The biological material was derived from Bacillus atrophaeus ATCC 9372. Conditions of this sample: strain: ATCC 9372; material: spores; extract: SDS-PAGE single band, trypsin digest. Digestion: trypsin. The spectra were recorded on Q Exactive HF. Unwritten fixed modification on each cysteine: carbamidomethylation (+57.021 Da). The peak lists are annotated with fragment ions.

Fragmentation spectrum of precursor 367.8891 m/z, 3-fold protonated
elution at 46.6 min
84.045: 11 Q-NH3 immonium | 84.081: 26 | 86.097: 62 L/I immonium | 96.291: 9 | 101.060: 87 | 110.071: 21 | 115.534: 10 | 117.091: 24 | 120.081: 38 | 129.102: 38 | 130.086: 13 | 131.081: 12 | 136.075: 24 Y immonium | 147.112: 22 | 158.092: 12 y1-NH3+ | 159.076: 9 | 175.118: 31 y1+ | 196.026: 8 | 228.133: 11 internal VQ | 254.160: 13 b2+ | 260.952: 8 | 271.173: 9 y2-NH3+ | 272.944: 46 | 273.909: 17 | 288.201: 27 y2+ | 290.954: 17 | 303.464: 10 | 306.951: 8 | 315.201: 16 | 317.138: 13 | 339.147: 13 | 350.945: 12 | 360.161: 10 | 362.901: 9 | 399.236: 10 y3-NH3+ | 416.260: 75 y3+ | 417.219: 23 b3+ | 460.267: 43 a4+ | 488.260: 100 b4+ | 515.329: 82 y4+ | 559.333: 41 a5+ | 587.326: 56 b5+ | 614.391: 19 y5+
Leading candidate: RPYAVVQLR
Estimated confidence: 0.99
Modifications: none
Elemental formula: C50H84N16O12
Error: +0.0 ppm
Intensity explained: 57%
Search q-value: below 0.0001
Organism: Bacillus atrophaeus
Measured neutral mass: 1100.645 Da